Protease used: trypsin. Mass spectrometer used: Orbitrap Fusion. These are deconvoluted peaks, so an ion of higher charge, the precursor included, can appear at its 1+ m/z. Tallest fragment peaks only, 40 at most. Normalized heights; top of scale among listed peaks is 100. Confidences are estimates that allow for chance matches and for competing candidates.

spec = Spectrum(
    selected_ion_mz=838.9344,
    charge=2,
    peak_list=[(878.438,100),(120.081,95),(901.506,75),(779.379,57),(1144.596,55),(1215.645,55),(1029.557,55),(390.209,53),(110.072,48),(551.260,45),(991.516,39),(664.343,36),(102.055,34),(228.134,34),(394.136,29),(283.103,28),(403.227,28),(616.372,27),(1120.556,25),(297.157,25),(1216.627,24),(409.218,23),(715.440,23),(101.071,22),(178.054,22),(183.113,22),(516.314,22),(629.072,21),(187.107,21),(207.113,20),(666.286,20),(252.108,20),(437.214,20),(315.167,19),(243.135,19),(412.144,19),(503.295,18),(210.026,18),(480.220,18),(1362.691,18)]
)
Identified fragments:
- y3+, 390.209
- y4+, 503.295
- y5+, 616.372
- y6+, 715.440
- y8+, 901.506
- y9+, 1029.557
- y10+, 1144.596
- y11+, 1215.645
- y12+, 1362.691
- b3+, 228.134
- b4+, 315.167
- b4-H2O+, 297.157
- a2+, 101.071
- internal VS, 187.107
- immonium E, 102.055
- immonium F, 120.081
Interpretation: AGVSFADQGEVLINTR
Confidence: 99%
PTMs: none
Precursor error: +0.8 ppm
Intensity explained: 47%
Backbone bonds with an ion: 10 of 15
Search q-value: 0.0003
Residues whose order the peaks leave open: A1-V3, G9-E10, N14-R16